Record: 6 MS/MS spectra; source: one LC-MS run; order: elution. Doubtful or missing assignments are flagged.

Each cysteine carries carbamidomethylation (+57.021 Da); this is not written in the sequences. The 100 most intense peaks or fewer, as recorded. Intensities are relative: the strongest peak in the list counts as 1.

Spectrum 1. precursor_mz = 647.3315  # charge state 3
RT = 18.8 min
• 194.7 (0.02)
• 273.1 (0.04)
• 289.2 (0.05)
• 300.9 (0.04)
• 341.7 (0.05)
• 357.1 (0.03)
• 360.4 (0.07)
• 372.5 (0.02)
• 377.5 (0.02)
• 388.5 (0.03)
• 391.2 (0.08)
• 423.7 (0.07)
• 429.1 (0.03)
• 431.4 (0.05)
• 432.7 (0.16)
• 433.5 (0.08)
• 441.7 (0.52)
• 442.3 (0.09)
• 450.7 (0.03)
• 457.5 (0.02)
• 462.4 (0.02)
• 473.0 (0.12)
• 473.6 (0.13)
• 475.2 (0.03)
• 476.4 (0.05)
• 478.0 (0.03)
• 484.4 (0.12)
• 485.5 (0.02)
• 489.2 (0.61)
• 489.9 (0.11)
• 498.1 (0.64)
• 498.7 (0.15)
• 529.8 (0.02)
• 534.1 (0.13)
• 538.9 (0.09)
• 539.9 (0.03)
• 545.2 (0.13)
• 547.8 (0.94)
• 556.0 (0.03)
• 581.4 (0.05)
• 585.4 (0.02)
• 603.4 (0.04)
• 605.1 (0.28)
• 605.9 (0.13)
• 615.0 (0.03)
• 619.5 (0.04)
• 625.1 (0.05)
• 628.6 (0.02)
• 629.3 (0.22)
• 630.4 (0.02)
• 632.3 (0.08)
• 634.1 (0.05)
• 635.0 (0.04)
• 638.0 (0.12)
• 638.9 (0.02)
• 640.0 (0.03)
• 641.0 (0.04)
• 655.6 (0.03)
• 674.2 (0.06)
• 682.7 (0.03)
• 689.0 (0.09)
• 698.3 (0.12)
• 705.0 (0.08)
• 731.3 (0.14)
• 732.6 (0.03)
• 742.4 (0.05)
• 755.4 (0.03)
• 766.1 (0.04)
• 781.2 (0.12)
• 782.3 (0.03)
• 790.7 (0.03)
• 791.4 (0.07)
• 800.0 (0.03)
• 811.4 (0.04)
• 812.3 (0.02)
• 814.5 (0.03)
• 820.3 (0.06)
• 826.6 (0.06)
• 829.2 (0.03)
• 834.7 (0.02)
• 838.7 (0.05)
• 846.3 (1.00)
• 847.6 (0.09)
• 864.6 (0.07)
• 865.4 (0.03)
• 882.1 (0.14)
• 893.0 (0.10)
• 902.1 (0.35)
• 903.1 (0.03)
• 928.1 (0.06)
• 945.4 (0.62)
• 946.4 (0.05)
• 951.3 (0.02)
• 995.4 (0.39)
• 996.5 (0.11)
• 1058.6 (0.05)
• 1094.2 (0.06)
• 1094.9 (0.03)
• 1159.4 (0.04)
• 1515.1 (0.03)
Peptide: HYRPQVTIVN[+0.9840]GENAAGGR
Match confidence: 99%
Alternative assignments: none in contention
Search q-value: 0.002 | Protein match: Metallophosphoesterase (C8U37_10740, A0A2T5ILI5) | Order not shown by the fragments: P4-V6, G16-R18
Ion assignments: y3 = 289.2 | b2 = 300.9 | b6 2+ = 391.2 | y9 2+ = 423.7 | a3 = 429.1 | b7 2+ = 441.7 | y10 2+ = 473.6 | b8 2+ = 498.7 | y11 2+ = 529.8 | b9-H2O 2+ = 538.9 | y6 = 545.2 | b9 2+ = 547.8 | b10 2+ = 605.1 | y7 = 674.2 | b12 2+ = 698.3 | y8 = 731.3 | y15 2+ = 742.4 | b13 2+ = 755.4 | b6 = 781.2 | b6 isotope = 782.3 | y16 2+ = 820.3 | y9 = 846.3 | b7 = 882.1 | y17-H2O 2+ = 893.0 | y17 2+ = 902.1 | y10 = 945.4 | y10 isotope = 946.4 | b8 = 995.4 | b8 isotope = 996.5 | y11 = 1058.6 | y12 = 1159.4

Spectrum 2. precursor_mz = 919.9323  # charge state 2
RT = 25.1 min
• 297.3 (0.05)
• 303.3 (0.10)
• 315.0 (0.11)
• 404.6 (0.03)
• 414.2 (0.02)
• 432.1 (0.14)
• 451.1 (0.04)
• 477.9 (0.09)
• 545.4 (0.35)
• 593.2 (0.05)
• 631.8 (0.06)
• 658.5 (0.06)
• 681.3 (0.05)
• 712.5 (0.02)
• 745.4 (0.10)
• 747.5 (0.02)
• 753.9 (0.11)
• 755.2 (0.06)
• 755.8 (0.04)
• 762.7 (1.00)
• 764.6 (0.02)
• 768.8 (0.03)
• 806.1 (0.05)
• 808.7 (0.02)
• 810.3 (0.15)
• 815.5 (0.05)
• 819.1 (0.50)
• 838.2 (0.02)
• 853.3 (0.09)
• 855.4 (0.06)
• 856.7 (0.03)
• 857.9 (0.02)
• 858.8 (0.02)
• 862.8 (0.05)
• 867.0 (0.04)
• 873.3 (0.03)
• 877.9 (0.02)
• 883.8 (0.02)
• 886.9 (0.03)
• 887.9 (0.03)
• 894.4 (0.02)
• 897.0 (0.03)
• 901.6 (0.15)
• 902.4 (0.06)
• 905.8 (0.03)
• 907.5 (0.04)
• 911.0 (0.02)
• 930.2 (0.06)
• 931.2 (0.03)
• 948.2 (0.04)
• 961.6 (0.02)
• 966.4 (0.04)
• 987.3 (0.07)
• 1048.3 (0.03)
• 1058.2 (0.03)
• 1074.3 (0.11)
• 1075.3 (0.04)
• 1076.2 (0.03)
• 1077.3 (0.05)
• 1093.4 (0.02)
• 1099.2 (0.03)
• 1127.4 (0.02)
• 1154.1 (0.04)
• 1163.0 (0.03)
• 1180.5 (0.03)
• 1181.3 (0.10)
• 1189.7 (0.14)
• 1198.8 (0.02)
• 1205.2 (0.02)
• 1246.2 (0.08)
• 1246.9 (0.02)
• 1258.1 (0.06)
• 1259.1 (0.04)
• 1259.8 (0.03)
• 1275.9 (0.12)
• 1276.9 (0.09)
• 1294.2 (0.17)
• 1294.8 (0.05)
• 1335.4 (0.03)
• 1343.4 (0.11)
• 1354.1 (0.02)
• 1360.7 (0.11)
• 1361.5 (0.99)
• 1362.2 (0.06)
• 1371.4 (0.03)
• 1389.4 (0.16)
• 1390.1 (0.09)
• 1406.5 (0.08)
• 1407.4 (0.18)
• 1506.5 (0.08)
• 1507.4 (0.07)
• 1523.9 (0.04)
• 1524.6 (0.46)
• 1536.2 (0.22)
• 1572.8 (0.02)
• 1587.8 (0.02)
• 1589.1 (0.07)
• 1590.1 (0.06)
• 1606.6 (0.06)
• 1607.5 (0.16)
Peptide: NSIYN[+0.9840]GDSNQSIIEAGR
Match confidence: 98%
Alternative assignments: none in contention
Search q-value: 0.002 | Protein match: GMP reductase (guaC, A0A2T5IK28) | Order not shown by the fragments: N1-S2, G16-R17
Ion assignments: y3 = 303.3 | b3 = 315.0 | y4 = 432.1 | b4 = 477.9 | y5 = 545.4 | b5 = 593.2 | y7 = 745.4 | y14-H2O 2+ = 753.9 | y14 2+ = 762.7 | y15-H2O 2+ = 810.3 | y15 2+ = 819.1 | y8-H2O = 855.4 | y8 = 873.3 | b9-H2O = 948.2 | y9 = 987.3 | y10 = 1074.3 | y10 isotope = 1075.3 | b10-NH3 = 1077.3 | b11 = 1181.3 | y11 = 1189.7 | b12 = 1294.2 | y13-H2O = 1343.4 | y13 = 1361.5 | b13-H2O = 1389.4 | b13 = 1407.4 | y14-H2O = 1506.5 | y14 = 1524.6 | b15 = 1607.5

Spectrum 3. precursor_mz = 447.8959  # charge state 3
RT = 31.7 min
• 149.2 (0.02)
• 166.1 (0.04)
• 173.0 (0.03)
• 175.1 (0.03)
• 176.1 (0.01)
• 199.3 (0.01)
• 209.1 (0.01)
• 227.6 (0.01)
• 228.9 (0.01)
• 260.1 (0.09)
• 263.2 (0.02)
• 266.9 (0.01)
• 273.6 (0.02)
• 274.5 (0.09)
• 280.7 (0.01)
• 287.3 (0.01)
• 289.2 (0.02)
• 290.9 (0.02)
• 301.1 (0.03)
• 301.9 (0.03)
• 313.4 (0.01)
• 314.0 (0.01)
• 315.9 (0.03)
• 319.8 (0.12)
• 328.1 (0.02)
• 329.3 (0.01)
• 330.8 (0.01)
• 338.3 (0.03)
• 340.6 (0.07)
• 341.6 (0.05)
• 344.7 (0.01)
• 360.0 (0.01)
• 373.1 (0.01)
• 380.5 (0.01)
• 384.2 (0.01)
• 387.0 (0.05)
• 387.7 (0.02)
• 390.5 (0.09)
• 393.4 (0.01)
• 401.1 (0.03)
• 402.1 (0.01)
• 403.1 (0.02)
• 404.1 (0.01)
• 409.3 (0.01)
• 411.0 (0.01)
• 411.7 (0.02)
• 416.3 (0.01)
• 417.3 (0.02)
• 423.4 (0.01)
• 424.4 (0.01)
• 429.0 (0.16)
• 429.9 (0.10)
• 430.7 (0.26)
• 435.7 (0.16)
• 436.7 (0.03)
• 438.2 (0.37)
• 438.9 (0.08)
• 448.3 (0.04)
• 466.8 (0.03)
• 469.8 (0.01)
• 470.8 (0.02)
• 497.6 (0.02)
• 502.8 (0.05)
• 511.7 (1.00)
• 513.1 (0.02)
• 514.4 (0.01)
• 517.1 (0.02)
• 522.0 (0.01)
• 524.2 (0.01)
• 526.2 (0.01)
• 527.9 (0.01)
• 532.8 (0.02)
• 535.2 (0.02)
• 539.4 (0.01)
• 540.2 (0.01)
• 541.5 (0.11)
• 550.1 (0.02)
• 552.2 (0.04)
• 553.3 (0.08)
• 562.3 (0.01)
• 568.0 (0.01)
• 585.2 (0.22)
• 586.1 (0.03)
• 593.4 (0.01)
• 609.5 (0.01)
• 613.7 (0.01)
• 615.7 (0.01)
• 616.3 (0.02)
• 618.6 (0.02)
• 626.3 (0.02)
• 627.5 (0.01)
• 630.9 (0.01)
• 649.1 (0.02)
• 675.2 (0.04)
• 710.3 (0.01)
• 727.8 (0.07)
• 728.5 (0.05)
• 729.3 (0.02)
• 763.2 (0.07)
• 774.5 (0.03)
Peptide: DGFFTVN[+0.9840]GKDIK
Match confidence: 98%
Alternative assignments: none in contention
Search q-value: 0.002 | Protein match: Glyceraldehyde-3-phosphate dehydrogenase (C8U37_105161, A0A2T5IN64) | Order not shown by the fragments: D1-G2, N7-D10, I11-K12
Ion assignments: b2 = 173.0 | y2 = 260.1 | b3 = 319.8 | y6 2+ = 338.3 | y7 2+ = 387.7 | y10 3+ = 390.5 | y8 2+ = 438.2 | y9 2+ = 511.7 | b10 2+ = 541.5 | y10 2+ = 585.2 | y6 = 675.2 | y7 = 774.5

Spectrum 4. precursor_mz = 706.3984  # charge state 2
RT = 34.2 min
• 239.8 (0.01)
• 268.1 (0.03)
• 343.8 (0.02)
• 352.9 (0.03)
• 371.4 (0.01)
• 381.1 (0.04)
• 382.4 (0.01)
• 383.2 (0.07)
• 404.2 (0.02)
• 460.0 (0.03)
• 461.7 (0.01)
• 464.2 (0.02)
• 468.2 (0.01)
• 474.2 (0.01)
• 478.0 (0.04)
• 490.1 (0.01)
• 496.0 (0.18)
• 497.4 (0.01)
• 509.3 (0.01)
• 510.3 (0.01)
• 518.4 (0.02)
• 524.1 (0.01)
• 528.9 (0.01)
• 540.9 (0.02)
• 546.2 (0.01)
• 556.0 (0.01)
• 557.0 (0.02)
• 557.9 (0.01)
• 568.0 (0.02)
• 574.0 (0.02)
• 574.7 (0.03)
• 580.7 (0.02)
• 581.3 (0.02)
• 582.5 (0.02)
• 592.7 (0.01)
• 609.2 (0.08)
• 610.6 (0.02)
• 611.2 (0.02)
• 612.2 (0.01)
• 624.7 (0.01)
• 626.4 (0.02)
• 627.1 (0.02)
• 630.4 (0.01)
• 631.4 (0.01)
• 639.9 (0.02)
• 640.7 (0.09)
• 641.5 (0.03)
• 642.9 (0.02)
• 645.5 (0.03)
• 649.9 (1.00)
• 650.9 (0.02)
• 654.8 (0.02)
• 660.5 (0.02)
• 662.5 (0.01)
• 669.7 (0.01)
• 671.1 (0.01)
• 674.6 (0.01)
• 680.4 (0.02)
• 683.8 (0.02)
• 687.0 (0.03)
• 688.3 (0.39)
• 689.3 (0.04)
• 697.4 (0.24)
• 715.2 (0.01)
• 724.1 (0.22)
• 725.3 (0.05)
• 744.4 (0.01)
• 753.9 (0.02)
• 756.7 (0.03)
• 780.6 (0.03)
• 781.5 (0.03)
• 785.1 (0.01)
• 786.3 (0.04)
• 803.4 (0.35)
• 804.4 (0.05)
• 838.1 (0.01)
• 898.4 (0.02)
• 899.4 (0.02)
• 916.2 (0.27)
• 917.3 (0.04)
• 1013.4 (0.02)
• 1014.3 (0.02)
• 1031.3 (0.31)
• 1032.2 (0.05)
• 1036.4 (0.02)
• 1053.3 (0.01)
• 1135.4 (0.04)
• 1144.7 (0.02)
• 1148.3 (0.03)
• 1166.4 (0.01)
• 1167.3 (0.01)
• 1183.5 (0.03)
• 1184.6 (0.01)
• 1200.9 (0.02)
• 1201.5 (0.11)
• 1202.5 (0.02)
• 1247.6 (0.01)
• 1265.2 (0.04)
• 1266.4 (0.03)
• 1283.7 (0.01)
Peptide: IPGIDIN[+0.9840]GLNGTVK
Match confidence: 98%
Alternative assignments: none in contention
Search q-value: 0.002 | Protein match: Oligopeptide transport system permease protein (C8U37_10836, A0A2T5IKX8) | Order not shown by the fragments: G8-K14
Ion assignments: b3 = 268.1 | b4 = 381.1 | b5-H2O = 478.0 | b5 = 496.0 | b6 = 609.2 | y13-H2O 2+ = 640.7 | y13 2+ = 649.9 | y7 = 688.3 | y7 isotope = 689.3 | precursor-H2O 2+ = 697.4 | b7 = 724.1 | y8-NH3 = 786.3 | y8 = 803.4 | y8 isotope = 804.4 | y9 = 916.2 | y9 isotope = 917.3 | y10 = 1031.3 | y10 isotope = 1032.2 | b12-H2O = 1148.3 | y12-H2O = 1183.5 | y12-H2O isotope = 1184.6 | y12 = 1201.5 | y12 isotope = 1202.5

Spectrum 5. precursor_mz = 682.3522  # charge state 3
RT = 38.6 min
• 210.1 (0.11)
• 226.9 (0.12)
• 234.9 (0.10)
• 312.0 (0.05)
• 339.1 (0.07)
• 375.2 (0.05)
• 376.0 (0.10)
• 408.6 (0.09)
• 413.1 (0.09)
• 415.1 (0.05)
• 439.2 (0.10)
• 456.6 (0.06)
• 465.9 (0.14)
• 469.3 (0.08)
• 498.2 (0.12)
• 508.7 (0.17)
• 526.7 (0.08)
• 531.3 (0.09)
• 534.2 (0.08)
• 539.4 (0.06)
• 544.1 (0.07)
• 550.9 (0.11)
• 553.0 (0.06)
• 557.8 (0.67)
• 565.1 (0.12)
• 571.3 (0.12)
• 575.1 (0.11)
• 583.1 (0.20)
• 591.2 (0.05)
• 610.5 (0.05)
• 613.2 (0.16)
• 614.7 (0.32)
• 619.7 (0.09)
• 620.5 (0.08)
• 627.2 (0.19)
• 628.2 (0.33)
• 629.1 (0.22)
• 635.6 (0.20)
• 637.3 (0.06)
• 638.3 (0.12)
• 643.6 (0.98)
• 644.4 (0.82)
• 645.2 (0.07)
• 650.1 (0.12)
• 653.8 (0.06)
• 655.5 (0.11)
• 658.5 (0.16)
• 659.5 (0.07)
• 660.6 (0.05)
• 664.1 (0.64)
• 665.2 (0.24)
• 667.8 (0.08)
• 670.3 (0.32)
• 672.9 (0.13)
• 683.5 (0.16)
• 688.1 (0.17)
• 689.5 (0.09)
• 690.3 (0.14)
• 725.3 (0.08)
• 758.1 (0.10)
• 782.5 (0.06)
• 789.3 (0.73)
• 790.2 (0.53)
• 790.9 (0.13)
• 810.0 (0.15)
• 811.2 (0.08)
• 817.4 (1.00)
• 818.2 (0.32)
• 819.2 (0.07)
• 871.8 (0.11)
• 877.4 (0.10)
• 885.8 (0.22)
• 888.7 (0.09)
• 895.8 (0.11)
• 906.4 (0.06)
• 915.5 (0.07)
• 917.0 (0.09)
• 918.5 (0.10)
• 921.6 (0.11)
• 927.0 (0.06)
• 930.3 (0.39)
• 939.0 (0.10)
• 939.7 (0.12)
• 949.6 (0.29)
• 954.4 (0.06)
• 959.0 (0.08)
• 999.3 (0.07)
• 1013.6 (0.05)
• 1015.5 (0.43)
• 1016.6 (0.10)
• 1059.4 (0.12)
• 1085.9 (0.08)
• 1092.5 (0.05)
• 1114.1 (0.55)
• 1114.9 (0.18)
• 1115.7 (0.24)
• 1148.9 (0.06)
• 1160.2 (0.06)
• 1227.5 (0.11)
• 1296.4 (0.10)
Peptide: DFRGDVVPEVLFSGNHQK via the M+1 peak
Match confidence: 99%
Alternative assignments: none in contention
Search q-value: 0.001 | Protein match: tRNA (guanine-N(1)-)-methyltransferase (trmD, A0A2T5IAF3) | Order not shown by the fragments: F2-R3, G4-D5, P8-E9, G14-H16
Ion assignments: b3 2+ = 210.1 | y8 2+ = 465.9 | b9 2+ = 508.7 | b10 2+ = 557.8 | y5 = 583.1 | b5 = 591.2 | b11 2+ = 614.7 | y11 2+ = 628.2 | y17 3+ = 643.6 | y6 = 670.3 | b12 2+ = 688.1 | b6 = 690.3 | b7 = 789.3 | y7 = 817.4 | y7 isotope = 818.2 | b16 2+ = 885.8 | y8 = 930.3 | b17 2+ = 949.6 | b9 = 1015.5 | b9 isotope = 1016.6 | b11 = 1227.5

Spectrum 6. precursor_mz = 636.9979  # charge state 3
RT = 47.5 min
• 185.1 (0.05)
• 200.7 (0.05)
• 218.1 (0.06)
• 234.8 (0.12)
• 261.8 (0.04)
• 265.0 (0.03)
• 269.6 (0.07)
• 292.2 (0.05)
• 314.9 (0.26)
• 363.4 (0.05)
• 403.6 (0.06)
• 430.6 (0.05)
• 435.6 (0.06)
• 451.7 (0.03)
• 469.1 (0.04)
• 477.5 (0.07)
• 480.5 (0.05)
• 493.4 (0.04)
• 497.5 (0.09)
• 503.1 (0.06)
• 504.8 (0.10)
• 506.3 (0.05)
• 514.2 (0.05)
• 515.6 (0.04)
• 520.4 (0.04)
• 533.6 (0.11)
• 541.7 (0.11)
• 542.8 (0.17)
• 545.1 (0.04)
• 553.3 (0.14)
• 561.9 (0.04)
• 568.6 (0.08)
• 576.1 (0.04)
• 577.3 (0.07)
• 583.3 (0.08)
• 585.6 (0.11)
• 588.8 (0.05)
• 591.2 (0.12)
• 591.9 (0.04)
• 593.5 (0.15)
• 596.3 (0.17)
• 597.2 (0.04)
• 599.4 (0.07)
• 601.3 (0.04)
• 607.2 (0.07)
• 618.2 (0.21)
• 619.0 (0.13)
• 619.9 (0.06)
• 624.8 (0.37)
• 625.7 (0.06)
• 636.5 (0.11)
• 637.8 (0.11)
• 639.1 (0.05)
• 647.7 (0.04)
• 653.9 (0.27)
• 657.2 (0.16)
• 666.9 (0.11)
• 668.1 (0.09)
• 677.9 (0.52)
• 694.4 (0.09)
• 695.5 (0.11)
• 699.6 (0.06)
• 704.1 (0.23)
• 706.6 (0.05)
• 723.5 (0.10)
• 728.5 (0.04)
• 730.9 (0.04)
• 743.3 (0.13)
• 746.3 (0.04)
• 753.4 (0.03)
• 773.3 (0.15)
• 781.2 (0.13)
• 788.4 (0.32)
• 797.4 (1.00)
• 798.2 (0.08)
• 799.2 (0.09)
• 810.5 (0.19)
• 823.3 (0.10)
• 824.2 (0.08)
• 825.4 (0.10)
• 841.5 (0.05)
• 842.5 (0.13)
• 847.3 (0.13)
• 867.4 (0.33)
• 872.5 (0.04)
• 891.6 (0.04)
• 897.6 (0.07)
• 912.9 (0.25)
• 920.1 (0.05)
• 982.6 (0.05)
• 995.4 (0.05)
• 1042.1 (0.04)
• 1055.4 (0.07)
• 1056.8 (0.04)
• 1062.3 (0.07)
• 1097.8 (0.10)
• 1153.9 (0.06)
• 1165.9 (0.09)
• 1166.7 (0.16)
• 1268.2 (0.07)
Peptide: NVTDN[+0.9840]ALLLEAISGYDAK via the M+1 peak
Match confidence: 50%
Alternative assignments: N[+0.9840]VTDNALLLEAISGYDAK via the M+1 peak (35%); NVTDNALLLEAISGYDAK via the M+2 peak (5%)
Either deamidation, or the instrument picked a heavier isotope.
Protein match: Glutamyl-tRNA(Gln) amidotransferase subunit A (gatA, A0A2T5IMB0)
Ion assignments (first sequence): y2 = 218.1 | b10 2+ = 542.8 | y5 = 553.3 | b13 2+ = 677.9 | y7 = 753.4 | b15 2+ = 788.4 | y15 2+ = 797.4 | b8-NH3 = 825.4 | b8 = 842.5 | y17 2+ = 897.6

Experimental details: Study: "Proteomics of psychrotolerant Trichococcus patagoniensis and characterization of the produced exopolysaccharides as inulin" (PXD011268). Organism: Trichococcus patagoniensis. Sample details: strain: DSM 18806T; material: cells; treatment: growth at 30 °C; extract: French press lysate, in-gel tryptic digest; fraction: gel slice c. Proteolytic enzyme: trypsin. Note that the data were acquired on LTQ Orbitrap with CID fragmentation. Fragment tolerance: 0.5 m/z.